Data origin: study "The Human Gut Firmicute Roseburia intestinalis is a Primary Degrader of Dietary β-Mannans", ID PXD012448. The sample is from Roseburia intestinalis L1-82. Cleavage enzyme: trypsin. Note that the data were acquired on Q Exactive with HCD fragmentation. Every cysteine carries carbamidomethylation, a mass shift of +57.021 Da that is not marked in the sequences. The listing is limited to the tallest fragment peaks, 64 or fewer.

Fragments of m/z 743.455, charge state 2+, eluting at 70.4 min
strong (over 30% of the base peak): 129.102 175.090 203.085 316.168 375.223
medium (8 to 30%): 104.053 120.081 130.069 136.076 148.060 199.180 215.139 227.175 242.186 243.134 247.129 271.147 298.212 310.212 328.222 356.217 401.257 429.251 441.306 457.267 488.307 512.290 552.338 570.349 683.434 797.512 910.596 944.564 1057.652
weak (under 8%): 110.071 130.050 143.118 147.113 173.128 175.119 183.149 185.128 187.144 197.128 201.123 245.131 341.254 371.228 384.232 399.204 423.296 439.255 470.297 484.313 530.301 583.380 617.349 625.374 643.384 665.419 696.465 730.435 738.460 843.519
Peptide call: MALILTLLEIKVE (confidence 0.99)
Mods: none | Molecular formula: C69H124N14O19S | Calculated mass: 1484.8888 Da | Intensity explained: 69% | Species: Roseburia intestinalis | Neutral mass: 1484.895 Da | Order taken from the database: M1-A2
Assignments: y1 (148.06) | y2 (247.13) | y3 (375.22) | y4 (488.31) | y5 (617.35) | y6 (730.44) | y7 (843.52) | y8 (944.56) | y9 (1057.65) | b2 (203.09) | b3 (316.17) | b4 (429.25) | b6 (643.38) | y1-H2O (130.05) | y4-H2O (470.30) | b6-H2O (625.37) | b7-H2O (738.46) | a2 (175.09) | a4 (401.26) | int. AL (185.13) | int. LT-CO (187.14) | int. LT-H2O (197.13) | int. LI-CO (199.18) | int. LT (215.14) | int. LI (227.18) | int. IK (242.19) | int. LE (243.13) | int. ALI (298.21) | int. ILT-H2O (310.21) | int. ILT (328.22) | int. IKV (341.25) | int. LLE (356.22) | int. EIK (371.23) | int. LILT (441.31) | int. TLLE (457.27) | int. LEIK (484.31) | imm. M (104.05)